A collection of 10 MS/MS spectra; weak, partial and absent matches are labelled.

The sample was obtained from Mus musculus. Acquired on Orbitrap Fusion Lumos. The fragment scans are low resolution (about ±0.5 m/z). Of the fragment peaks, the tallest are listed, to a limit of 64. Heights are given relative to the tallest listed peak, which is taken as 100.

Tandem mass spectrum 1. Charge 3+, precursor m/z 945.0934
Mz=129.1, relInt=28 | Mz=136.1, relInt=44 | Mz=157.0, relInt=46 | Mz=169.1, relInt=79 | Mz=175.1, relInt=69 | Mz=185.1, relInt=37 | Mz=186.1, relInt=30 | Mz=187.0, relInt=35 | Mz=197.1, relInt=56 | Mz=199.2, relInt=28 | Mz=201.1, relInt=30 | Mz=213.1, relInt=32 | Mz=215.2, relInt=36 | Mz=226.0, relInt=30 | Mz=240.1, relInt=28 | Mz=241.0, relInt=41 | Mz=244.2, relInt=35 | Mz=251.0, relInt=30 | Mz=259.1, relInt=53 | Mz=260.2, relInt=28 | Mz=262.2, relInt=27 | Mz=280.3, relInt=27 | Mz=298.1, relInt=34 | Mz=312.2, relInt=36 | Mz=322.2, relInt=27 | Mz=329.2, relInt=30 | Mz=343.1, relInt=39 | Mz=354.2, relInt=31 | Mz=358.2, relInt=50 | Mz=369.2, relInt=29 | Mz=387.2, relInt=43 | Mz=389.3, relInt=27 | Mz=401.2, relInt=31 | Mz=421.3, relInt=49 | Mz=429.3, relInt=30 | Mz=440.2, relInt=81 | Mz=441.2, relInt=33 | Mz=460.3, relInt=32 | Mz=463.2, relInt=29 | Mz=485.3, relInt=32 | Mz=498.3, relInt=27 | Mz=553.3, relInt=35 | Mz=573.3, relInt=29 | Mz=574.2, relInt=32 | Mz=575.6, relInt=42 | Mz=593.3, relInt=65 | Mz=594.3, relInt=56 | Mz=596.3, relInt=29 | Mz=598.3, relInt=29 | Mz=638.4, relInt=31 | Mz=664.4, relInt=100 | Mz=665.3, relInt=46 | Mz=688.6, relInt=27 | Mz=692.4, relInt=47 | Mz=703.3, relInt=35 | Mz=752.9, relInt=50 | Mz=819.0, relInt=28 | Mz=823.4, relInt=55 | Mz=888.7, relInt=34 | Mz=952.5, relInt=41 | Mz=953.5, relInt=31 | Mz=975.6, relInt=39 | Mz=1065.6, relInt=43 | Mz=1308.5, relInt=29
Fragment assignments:
175.1  y(1) +R
322.2  y(2) +F
421.3  y(3) +V
593.3  y(5) +GD
692.4  y(6) +V
823.4  y(7) +M
952.5  y(8) +E
1065.6  y(9) +I
1308.5  y(10) +Y[Phospho]
752.9  y(12)²⁺ +PV
215.2  b(2) +IT
387.2  b(4) +GD
251.0  b(5)²⁺ +L
197.1  b(2)-H2O
369.2  b(4)-H2O
598.3  b(6)-NH3
244.2  a(3)
953.5  y(8) iso1
Rank 1: ITGDLDAGAQEEEPVY[Phospho]IEMVGDVFR
Estimated confidence: high
Next best: none
Elemental formula: C120H186N29O46PS
Calculated mass: 2832.2565 Da
Precursor mass error: +0.7 ppm
From protein: Neuronal tyrosine-phosphorylated phosphoinositide-3-kinase adapter 1 (Nyap1, Q6PFX7)
Observed mass: 2832.258 Da

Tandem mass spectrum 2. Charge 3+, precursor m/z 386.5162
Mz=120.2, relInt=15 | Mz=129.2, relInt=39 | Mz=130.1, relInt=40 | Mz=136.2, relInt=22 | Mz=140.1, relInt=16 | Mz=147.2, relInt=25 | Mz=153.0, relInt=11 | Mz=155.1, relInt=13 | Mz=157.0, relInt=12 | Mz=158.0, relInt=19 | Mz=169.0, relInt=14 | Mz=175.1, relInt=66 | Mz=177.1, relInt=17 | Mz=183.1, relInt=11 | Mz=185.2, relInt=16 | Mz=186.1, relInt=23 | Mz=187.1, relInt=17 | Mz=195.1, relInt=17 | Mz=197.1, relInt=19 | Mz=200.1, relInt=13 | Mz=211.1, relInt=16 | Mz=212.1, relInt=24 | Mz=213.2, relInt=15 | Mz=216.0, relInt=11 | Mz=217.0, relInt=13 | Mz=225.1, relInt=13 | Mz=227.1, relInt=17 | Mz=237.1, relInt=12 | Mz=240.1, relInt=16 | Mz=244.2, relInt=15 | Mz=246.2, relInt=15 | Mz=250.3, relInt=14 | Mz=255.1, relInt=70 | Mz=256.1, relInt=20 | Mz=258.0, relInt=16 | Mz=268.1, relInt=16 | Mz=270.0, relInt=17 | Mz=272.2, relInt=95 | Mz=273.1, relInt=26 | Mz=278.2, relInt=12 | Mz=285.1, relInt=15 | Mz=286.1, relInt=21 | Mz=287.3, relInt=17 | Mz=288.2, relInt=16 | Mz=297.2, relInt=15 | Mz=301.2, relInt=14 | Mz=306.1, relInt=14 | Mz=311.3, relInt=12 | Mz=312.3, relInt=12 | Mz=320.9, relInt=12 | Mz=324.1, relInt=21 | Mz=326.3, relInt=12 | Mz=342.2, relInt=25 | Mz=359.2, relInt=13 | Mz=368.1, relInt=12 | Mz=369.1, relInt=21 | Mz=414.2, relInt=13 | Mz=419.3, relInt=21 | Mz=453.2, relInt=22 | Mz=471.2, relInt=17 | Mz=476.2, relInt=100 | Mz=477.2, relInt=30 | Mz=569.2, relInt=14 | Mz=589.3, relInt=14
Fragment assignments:
175.1  y(1) +R
272.2  y(2) +P
419.3  y(3) +F
476.2  y(4) +G
589.3  y(5) +L
186.1  b(2) +KG
569.2  b(5) +SS[Phospho]E
285.1  b(5)²⁺
471.2  b(5)-H3PO4
255.1  b(3)-H2O or y(2)-NH3
477.2  y(4) iso1
Rank 1: KGSS[Phospho]ELGFPR
Estimated confidence: medium
Next best: KGS[Phospho]SELGFPR (very low)
The fragments leave the site open.
From protein: RING finger protein 208 (Rnf208, Q8K0W3)
Observed mass: 1156.527 Da

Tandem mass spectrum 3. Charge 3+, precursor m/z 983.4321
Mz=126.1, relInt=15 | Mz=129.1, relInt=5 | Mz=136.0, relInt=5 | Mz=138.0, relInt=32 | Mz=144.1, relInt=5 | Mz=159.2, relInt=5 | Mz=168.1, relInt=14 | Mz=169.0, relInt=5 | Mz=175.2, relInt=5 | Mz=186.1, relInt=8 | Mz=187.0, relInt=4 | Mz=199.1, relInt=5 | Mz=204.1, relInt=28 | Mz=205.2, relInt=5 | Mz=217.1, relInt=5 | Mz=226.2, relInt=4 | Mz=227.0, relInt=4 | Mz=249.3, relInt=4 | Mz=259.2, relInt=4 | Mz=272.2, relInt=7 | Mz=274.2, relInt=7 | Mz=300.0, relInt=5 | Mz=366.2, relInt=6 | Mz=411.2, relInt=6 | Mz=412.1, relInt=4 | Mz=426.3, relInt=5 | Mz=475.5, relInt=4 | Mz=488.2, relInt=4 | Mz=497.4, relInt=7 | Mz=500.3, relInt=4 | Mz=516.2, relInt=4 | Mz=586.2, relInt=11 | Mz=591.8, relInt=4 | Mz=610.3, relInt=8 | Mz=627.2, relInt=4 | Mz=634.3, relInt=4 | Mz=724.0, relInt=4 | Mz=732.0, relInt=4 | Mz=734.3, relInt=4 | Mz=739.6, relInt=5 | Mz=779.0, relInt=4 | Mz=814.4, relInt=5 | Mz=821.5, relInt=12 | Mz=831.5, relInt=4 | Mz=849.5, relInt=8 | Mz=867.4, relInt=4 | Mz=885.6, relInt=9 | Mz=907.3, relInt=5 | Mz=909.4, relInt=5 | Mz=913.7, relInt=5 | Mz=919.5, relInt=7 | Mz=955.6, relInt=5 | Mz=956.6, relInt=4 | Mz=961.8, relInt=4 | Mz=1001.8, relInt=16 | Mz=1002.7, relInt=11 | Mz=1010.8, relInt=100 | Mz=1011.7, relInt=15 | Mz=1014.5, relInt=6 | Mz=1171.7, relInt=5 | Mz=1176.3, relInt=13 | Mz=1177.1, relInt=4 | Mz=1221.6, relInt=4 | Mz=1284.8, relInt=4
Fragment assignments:
175.2  y(1) +R
272.2  y(2) +P
497.4  y(4) +PK
610.3  y(5) +L
955.6  y(8) +SEE
1171.7  y(10) +SE
586.2  y(10)²⁺
913.7  y(16)²⁺
1010.8  y(18)²⁺ +PP
1176.3  y(21)²⁺ +SED
814.4  b(7)
1001.8  y(18)-H2O²⁺
821.5  y(22)-H2O³⁺
186.1  b(4)-H3PO4²⁺
500.3  b(5)-H3PO4
956.6  y(8) iso1
Rank 1: VS[Phospho]DSESEDPPRPQASDSESEELPKPR
Estimated confidence: low
Next best: VSDS[Phospho]ESEDPPRPQASDSESEELPKPR (low)
The fragments leave the site open.
From protein: Protein IWS1 homolog (Iws1, Q8C1D8)
Observed mass: 2947.274 Da

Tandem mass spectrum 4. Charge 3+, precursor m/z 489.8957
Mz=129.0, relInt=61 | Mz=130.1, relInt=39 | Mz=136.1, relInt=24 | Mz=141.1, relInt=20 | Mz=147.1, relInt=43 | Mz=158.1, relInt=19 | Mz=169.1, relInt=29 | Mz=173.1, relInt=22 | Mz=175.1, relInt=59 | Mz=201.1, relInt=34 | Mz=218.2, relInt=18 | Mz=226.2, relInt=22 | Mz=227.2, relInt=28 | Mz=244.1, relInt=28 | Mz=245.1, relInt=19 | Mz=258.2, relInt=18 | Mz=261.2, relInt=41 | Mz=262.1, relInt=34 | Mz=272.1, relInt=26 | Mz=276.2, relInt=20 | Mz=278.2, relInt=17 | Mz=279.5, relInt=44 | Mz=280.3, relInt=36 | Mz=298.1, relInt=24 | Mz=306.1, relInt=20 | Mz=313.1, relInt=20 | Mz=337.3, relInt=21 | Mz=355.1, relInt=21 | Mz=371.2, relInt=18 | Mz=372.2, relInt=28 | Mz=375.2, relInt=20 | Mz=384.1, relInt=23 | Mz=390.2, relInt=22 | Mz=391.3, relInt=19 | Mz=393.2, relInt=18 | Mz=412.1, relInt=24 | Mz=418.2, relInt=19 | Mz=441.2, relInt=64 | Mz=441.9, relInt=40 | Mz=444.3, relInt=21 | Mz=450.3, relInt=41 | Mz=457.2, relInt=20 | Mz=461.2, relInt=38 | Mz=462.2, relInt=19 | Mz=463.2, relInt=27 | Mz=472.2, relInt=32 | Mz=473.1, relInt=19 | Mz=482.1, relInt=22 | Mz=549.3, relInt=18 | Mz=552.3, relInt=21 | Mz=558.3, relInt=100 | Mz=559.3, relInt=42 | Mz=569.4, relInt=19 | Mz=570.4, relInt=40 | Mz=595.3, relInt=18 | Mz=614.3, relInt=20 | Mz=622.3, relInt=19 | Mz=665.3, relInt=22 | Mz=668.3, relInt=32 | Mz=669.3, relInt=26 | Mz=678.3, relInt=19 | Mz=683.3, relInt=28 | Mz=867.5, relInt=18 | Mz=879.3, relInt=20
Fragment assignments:
147.1  y(1) +K
261.2  y(2) +N
390.2  y(3) +E
461.2  y(4) +A
558.3  y(5) +P
482.1  b(4)
306.1  b(5)²⁺ +E
668.3  b(6) +G
129.0  y(1)-H2O
372.2  y(3)-H2O
384.1  b(4)-H3PO4
595.3  b(11)-H2O²⁺
355.1  a(3)
457.2  precursor-H3PO4³⁺
559.3  y(5) iso1
Rank 1: KS[Phospho]SVEGLEPAENK
Estimated confidence: low
Next best: KSS[Phospho]VEGLEPAENK (low)
The fragments leave the site open.
From protein: Signal recognition particle 14 kDa protein (Srp14, P16254)
Observed mass: 1466.665 Da

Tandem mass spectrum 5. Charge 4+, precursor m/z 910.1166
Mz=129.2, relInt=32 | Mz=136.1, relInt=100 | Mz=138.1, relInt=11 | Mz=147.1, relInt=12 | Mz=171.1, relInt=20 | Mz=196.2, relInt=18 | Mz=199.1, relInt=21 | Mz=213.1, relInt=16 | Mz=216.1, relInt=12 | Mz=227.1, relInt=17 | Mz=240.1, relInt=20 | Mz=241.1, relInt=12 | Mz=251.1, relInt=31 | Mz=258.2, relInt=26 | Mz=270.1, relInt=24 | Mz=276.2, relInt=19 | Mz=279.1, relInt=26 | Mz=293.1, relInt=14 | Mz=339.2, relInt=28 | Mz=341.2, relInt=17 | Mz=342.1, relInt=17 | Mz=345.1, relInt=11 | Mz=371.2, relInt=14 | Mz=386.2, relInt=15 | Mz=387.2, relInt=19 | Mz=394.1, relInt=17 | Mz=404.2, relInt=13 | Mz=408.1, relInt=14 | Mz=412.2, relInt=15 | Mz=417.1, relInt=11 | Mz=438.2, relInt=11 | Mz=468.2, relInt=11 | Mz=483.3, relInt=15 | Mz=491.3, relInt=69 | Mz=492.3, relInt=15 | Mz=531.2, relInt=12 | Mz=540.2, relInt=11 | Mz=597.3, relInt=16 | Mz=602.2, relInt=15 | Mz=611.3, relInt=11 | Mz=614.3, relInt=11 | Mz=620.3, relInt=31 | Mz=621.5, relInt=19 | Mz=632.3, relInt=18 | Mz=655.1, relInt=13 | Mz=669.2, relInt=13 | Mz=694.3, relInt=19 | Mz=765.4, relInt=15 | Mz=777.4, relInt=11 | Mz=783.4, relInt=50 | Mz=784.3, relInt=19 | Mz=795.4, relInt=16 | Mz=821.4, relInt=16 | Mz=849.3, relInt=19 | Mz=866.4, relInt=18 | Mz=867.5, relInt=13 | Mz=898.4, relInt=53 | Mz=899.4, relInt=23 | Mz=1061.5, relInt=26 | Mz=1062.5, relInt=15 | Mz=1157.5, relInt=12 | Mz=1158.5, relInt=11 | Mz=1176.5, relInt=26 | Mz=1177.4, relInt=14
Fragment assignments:
147.1  y(1) +K
276.2  y(2) +E
404.2  y(3) +Q
491.3  y(4) +S
620.3  y(5) +E
783.4  y(6) +Y
898.4  y(7) +D
1061.5  y(8) +Y
531.2  y(8)²⁺
1176.5  y(9) +D
199.1  b(2) +TP
371.2  b(4) +GD
632.3  b(6) +FN
795.4  b(7) +Y
866.4  b(8) +A
1157.5  b(10) +YQ
129.2  y(1)-H2O
258.2  y(2)-H2O
386.2  y(3)-H2O
387.2  y(3)-NH3
765.4  y(6)-H2O
614.3  b(6)-H2O
777.4  b(7)-H2O
171.1  a(2)
136.1  imm. Y
492.3  y(4) iso1
784.3  y(6) iso1
899.4  y(7) iso1
1062.5  y(8) iso1
1177.4  y(9) iso1
Rank 1: TPGDFNYAYQKPENAAGS[Phospho]PDEEDYDYESQEK
Estimated confidence: high
Next best: none
Elemental formula: C154H214N37O64P
Calculated mass: 3636.4366 Da
Precursor mass error: +0.2 ppm
From protein: Microtubule-associated protein 1B (Map1b, P14873)
Observed mass: 3636.437 Da

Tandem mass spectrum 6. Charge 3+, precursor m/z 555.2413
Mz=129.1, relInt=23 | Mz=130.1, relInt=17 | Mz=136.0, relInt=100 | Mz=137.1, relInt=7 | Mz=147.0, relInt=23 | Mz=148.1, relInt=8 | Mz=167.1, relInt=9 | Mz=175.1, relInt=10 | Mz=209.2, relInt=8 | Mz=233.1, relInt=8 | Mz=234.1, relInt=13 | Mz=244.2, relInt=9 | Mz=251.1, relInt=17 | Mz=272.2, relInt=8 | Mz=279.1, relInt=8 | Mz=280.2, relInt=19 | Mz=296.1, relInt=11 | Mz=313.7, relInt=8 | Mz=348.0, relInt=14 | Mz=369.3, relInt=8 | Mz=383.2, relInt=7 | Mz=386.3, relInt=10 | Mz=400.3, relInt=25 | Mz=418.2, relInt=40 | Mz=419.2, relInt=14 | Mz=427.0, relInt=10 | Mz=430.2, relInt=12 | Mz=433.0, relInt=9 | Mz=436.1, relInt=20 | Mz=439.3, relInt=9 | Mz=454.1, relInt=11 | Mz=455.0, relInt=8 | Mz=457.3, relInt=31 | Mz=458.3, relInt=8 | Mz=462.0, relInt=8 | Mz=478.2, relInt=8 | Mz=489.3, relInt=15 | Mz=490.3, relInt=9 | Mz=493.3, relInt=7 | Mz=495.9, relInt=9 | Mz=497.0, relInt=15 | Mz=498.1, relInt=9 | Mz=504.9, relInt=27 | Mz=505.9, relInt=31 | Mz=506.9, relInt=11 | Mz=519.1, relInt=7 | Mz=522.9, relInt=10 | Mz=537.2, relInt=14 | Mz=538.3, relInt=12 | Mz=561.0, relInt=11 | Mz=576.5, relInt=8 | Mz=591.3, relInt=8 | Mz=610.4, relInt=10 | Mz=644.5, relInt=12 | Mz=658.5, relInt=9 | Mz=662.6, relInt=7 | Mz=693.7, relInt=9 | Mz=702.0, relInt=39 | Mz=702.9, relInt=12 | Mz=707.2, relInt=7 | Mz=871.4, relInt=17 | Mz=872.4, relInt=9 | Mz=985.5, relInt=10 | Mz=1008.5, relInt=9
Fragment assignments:
147.0  y(1) +K
234.1  y(2) +S
418.2  y(4) +PS
489.3  y(5) +A
313.7  y(6)²⁺ +H
871.4  y(9) +SAS
436.1  y(9)²⁺
1008.5  y(10) +H
504.9  y(10)²⁺
279.1  b(2) +YD
129.1  y(1)-H2O
644.5  y(13)-H3PO4²⁺
702.0  y(14)-H3PO4²⁺
251.1  a(2)
522.9  precursor-H3PO4³⁺
136.0  imm. Y
419.2  y(4) iso1
872.4  y(9) iso1
Rank 1: YDS[Phospho]PLHSASHAPSSK
Estimated confidence: high
Next best: none
Elemental formula: C68H103N20O27P
Calculated mass: 1662.7039 Da
Precursor mass error: -1.1 ppm
From protein: Actin-binding LIM protein 1 (Ablim1, Q8K4G5)
Observed mass: 1662.702 Da

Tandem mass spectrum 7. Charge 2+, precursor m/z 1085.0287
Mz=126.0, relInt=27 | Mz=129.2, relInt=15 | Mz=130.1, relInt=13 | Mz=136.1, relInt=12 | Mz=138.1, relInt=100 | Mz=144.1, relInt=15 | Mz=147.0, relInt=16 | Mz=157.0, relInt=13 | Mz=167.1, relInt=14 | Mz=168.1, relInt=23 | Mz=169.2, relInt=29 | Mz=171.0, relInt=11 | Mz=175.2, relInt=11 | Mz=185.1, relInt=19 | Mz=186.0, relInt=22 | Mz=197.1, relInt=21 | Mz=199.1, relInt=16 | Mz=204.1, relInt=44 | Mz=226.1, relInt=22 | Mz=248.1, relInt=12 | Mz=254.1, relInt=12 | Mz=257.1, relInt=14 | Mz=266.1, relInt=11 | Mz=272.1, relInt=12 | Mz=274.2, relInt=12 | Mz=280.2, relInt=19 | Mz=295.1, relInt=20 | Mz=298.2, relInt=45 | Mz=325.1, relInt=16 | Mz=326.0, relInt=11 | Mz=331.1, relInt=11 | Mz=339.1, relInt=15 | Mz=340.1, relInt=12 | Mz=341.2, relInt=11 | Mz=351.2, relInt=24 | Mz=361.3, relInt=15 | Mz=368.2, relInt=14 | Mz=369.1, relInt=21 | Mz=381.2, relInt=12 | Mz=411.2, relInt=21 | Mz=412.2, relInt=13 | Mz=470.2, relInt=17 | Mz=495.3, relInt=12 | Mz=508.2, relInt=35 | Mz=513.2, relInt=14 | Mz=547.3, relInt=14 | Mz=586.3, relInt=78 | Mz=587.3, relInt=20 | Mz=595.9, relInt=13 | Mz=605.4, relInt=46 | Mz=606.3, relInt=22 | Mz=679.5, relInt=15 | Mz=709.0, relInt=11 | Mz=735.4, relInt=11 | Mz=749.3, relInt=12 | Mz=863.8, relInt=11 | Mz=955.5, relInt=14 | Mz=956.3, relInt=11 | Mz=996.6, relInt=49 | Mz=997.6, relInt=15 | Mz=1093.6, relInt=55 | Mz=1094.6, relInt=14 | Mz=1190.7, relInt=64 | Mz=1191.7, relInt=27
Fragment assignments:
147.0  y(1) +K
248.1  y(2) +T
361.3  y(3) +L
586.3  y(5) +PQ
996.6  y(9)
1093.6  y(10) +P
547.3  y(10)²⁺
1190.7  y(11) +P
595.9  y(11)²⁺
513.2  b(6)
295.1  b(4)-H2O
495.3  b(6)-H2O
679.5  b(8)-H3PO4
749.3  a(8)
129.2  b(2) or y(1)-H2O
587.3  y(5) iso1
997.6  y(9) iso1
1094.6  y(10) iso1
1191.7  y(11) iso1
Rank 1: GASPVTPS[Phospho]TTPPPPTDPQLTK
Estimated confidence: low
Next best: GASPVTPSTT[Phospho]PPPPTDPQLTK (low); GASPVT[Phospho]PSTTPPPPTDPQLTK (very low); GASPVTPST[Phospho]TPPPPTDPQLTK (very low)
The fragments leave the site open.
From protein: Centrosomal protein of 170 kDa protein B (Cep170b, Q80U49)
Observed mass: 2168.043 Da

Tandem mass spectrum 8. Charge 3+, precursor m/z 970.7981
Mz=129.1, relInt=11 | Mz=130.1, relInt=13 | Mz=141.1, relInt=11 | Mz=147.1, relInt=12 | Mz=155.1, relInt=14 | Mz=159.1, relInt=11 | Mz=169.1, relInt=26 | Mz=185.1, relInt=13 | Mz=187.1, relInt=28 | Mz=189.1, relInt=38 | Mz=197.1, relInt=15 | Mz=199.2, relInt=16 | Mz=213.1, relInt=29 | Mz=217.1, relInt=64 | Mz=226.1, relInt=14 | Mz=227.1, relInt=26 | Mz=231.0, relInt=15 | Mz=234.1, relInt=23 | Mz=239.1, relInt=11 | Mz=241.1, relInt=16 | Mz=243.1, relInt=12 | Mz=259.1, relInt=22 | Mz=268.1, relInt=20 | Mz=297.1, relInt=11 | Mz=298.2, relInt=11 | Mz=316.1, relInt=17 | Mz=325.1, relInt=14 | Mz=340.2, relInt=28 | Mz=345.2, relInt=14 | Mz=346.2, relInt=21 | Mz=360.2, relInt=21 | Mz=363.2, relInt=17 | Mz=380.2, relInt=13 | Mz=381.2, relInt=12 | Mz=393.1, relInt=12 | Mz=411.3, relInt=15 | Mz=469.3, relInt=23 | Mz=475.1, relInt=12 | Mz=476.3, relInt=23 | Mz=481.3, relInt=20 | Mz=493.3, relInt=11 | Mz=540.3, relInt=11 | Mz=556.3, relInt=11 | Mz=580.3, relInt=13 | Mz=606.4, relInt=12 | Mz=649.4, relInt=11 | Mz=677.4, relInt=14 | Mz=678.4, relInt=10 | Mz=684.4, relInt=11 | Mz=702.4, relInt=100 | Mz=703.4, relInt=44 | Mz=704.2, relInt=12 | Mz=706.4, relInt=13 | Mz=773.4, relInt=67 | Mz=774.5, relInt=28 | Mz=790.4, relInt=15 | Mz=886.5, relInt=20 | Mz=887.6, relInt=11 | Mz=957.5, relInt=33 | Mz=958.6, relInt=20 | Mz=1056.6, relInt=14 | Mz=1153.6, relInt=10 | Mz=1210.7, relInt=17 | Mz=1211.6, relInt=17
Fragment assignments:
147.1  y(1) +K
234.1  y(2) +S
363.2  y(3) +E
476.3  y(4) +L
702.4  y(6) +PE
773.4  y(7) +A
886.5  y(8) +I
957.5  y(9) +A
1056.6  y(10) +V
1210.7  y(12) +GP
217.1  b(2) +SE
346.2  b(3) +E
475.1  b(4) +E
130.1  y(1)-NH3
345.2  y(3)-H2O
684.4  y(6)-H2O
189.1  a(2)
703.4  y(6) iso1
774.5  y(7) iso1
887.6  y(8) iso1
958.6  y(9) iso1
Rank 1: SEEETS[Phospho]PLVTHQNPAGPVAIAPELESK
Estimated confidence: medium
Next best: SEEET[Phospho]SPLVTHQNPAGPVAIAPELESK (very low); SEEETSPLVT[Phospho]HQNPAGPVAIAPELESK (very low)
The fragments leave the site open.
From protein: Neutral amino acid transporter A (Slc1a4, O35874)
Observed mass: 2909.372 Da

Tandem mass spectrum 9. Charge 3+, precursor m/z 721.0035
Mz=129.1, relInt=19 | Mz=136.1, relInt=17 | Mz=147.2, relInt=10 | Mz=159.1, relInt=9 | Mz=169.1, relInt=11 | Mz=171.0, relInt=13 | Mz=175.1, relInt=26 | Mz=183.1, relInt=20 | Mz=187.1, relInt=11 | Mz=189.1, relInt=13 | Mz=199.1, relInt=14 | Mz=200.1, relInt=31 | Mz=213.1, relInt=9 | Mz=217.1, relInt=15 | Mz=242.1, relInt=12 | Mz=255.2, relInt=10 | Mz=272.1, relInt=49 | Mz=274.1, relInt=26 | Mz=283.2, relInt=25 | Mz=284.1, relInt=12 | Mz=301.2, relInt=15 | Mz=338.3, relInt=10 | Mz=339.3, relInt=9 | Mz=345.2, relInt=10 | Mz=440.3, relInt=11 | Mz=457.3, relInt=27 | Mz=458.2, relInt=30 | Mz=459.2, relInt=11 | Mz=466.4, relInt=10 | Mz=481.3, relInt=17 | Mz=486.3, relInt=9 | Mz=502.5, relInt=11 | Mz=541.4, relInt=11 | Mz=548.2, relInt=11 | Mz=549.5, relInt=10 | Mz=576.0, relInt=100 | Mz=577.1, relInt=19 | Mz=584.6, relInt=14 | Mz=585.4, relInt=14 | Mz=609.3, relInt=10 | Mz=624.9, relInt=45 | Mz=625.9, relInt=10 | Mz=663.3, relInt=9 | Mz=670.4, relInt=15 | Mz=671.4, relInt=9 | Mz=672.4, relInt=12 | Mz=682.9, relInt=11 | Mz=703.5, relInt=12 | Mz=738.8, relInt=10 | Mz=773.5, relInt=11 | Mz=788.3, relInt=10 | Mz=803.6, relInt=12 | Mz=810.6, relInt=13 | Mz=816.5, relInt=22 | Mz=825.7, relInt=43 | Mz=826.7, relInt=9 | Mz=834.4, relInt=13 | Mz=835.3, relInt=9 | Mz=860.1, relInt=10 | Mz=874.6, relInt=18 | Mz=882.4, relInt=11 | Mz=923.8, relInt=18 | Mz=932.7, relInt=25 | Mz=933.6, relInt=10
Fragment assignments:
175.1  y(1) +R
272.1  y(2) +P
670.4  y(6)
624.9  y(11)²⁺
738.8  y(13)²⁺ +LD
788.3  y(14)²⁺ +V
217.1  b(2) +SE
274.1  b(3) +G
345.2  b(4) +A
255.2  y(2)-NH3
860.1  y(16)-H3PO4²⁺
199.1  b(2)-H2O
189.1  a(2)
458.2  y(4) or b(5)
576.0  y(11)-H3PO4²⁺ or y(10)²⁺
803.6  b(16)-H3PO4²⁺ or y(15)-H3PO4²⁺
Rank 1: SEGALQVLDPGSRT[Phospho]PDGEPR
Estimated confidence: medium
Next best: SEGALQVLDPGS[Phospho]RTPDGEPR (very low)
The fragments leave the site open.
From protein: KN motif and ankyrin repeat domain-containing protein 3 (Kank3, Q9Z1P7)
Observed mass: 2159.989 Da

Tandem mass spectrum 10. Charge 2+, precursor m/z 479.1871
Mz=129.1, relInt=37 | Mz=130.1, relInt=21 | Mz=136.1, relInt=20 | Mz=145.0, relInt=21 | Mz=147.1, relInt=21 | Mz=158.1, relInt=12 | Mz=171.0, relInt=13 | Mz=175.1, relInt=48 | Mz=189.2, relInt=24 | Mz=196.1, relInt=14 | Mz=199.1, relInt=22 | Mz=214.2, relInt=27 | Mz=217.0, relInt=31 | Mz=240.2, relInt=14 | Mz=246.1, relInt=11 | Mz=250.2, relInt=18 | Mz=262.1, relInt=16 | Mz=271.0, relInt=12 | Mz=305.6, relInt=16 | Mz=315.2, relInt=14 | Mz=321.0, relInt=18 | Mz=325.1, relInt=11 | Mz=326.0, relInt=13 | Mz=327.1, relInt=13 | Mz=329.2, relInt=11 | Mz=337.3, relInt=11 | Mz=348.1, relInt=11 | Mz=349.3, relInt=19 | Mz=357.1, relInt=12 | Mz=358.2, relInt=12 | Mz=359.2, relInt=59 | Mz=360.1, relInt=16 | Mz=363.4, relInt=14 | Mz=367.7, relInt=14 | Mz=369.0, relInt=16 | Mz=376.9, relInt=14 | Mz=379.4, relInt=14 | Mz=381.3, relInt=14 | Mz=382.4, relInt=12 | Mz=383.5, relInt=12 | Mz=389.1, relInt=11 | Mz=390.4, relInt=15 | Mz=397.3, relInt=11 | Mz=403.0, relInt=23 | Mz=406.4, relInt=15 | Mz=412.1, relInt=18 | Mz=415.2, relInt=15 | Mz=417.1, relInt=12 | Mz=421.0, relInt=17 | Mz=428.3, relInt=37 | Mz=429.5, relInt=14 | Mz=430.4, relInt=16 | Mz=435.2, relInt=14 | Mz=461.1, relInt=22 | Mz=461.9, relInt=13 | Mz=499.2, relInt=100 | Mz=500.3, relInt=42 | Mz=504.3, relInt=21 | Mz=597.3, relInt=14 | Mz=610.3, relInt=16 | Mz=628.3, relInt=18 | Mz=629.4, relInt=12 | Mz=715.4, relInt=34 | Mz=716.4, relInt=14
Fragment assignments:
175.1  y(1) +R
262.1  y(2) +S
359.2  y(3) +P
597.3  y(5) +AS[Phospho]
145.0  b(2) +GS
428.3  y(4)-H3PO4
499.2  y(5)-H3PO4
628.3  y(6)-H3PO4
715.4  y(7)-H3PO4
430.4  precursor-H3PO4²⁺
360.1  y(3) iso1
429.5  y(4)-H3PO4 iso1
500.3  y(5)-H3PO4 iso1
716.4  y(7)-H3PO4 iso1
Rank 1: GSSEAS[Phospho]PSR
Estimated confidence: high
Next best: none
Elemental formula: C33H57N12O19P
Calculated mass: 956.3601 Da
Precursor mass error: -0.4 ppm
From protein: Voltage-dependent calcium channel gamma-8 subunit (Cacng8, Q8VHW2)
Observed mass: 956.360 Da